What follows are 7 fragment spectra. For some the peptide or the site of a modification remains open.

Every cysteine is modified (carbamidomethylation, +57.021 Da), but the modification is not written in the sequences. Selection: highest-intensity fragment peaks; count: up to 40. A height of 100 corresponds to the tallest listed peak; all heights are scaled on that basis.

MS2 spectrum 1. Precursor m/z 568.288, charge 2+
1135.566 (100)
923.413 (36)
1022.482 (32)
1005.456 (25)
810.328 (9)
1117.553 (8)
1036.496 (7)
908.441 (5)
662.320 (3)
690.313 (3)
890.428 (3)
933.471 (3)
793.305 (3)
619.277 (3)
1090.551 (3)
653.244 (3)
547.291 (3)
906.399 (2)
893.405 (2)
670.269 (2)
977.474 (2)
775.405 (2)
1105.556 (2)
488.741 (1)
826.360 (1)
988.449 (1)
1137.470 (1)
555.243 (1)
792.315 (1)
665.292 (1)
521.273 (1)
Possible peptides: {"VLPGVDALSNI with a calcium ion in place of two protons (+37.947 Da) (unlocalised)": "high"}
Species: Homo sapiens
Peak labels:
y(6)	670.269
y(8)	826.360
y(9)	923.413
y(10)	1036.496
b(6)	619.277
b(7)	690.313
b(9)	890.428
y(6)-NH3	653.244
a(7)	662.320
precursor	1135.566

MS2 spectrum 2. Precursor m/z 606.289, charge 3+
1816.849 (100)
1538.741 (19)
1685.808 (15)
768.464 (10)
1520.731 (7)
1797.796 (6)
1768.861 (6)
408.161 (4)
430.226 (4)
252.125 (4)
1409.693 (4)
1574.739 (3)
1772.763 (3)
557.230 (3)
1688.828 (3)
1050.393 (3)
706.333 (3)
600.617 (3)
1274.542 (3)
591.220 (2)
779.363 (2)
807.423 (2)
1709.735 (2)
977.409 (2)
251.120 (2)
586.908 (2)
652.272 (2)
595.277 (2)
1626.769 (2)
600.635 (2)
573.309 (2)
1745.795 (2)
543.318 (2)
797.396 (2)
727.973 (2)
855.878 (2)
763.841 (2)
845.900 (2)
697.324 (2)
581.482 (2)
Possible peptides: {"MFEIVFEDPKIPGEK with a calcium ion in place of two protons (+37.947 Da); the site is not settled": "low"}
Peak labels:
y(4)	430.226
y(5)	543.318
y(7)	768.464
y(12)	1409.693
y(13)	1538.741
y(14)	1685.808
b(3)	408.161
b(10)	1274.542
y(13)-H2O	1520.731
a(2)	251.120
precursor-NH3+++	600.617
precursor	1816.849

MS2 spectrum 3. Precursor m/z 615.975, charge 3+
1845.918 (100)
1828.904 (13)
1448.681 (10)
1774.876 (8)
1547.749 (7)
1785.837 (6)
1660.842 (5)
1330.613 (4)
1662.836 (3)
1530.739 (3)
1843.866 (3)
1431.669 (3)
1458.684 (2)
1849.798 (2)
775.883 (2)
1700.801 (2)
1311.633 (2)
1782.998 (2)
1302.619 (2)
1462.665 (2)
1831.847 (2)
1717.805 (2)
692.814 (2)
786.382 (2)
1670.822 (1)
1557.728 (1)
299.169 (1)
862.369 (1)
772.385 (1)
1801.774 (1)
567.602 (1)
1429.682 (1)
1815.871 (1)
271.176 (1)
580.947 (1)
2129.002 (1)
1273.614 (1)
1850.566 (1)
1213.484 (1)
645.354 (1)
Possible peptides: {"ANIVHLMLSSPEQIQK with a calcium ion in place of two protons (+37.947 Da) (unlocalised)": "high"}
Species: Homo sapiens
Peak labels:
y(11)	1311.633
y(12)	1448.681
y(13)	1547.749
y(14)	1660.842
y(15)	1774.876
b(3)	299.169
b(12)	1330.613
b(13)	1458.684
b(14)++	786.382
y(12)-NH3	1431.669
y(13)-NH3	1530.739
a(3)	271.176
a(12)	1302.619
precursor	1845.918

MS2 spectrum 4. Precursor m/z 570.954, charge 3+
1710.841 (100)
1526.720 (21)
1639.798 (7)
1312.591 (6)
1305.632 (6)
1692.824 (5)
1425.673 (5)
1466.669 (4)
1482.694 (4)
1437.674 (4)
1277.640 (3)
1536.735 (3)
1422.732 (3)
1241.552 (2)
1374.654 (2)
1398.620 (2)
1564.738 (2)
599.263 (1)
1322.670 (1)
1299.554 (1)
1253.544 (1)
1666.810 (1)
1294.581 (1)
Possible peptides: {"AITIAGVPQSVTECVK, carrying a calcium ion in place of two protons (+37.947 Da) at an undetermined site": "low"}
Peak labels:
y(11)	1241.552
y(12)	1312.591
y(13)	1425.673
y(14)	1526.720
y(15)	1639.798
b(13)	1305.632
b(15)	1564.738
y(12)-H2O	1294.581
a(13)	1277.640
a(15)	1536.735
precursor	1710.841

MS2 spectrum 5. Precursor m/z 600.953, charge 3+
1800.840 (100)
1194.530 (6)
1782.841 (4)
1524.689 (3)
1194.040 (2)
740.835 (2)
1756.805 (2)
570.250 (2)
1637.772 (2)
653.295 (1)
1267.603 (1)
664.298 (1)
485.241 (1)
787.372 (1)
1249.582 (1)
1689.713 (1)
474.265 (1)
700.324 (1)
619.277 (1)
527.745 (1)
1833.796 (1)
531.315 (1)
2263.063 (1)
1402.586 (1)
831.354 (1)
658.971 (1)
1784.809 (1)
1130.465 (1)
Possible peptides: {"YINENLIVNTDELGR with a calcium ion in place of two protons (+37.947 Da) (unlocalised)": "low"}
Peak labels:
y(4)	474.265
y(9)++	527.745
y(13)	1524.689
y(14)	1637.772
precursor	1800.840

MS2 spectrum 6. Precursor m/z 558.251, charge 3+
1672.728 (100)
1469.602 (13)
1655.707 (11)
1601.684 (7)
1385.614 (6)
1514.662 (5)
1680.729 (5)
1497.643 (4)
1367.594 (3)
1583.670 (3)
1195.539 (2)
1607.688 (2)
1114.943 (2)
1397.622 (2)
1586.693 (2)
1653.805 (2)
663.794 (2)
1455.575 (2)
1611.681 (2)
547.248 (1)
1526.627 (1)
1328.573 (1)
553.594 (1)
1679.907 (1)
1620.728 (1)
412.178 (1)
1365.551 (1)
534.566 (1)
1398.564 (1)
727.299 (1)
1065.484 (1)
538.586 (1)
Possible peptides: {"GTWNEKMEYDQSGK": "very low", "ASEWVQQVSGLMDGK with a potassium ion in place of a proton (+37.956 Da); the site is not settled": "very low"}
More than one peptide fits the precursor and some of the fragments.
Peak labels (first sequence):
y(11)	1328.573
y(12)	1514.662
b(12)	1469.602
b(13)	1526.627
y(12)-NH3	1497.643
b(11)-NH3	1365.551
precursor	1672.728

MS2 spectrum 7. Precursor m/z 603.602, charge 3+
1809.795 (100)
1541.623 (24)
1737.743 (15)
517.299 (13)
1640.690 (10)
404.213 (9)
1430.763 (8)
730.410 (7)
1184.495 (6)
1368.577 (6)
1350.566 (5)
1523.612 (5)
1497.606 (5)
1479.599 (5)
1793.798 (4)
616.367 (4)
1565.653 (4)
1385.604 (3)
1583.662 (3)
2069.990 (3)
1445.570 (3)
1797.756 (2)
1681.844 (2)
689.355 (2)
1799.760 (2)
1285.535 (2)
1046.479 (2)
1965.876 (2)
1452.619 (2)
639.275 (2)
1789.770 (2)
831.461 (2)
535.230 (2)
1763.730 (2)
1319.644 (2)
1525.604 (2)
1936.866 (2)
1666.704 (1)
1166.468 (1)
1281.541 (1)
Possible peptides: {"APVPTGEVYFADSFDR plus a potassium ion in place of a proton (+37.956 Da), site not determined": "very low"}
Peak labels:
y(5)	639.275
y(13)	1541.623
y(14)	1640.690
y(15)	1737.743
b(12)	1285.535
y(13)-H2O	1523.612

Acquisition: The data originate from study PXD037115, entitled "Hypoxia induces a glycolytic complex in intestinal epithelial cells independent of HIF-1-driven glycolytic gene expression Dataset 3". The biological material was derived from Homo sapiens. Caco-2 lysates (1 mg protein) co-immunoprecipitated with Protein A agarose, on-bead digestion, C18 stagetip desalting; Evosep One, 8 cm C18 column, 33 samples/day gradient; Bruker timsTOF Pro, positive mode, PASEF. Cleaved with trypsin. Where isotope peaks gave a fragment's charge, it was converted to its singly charged m/z.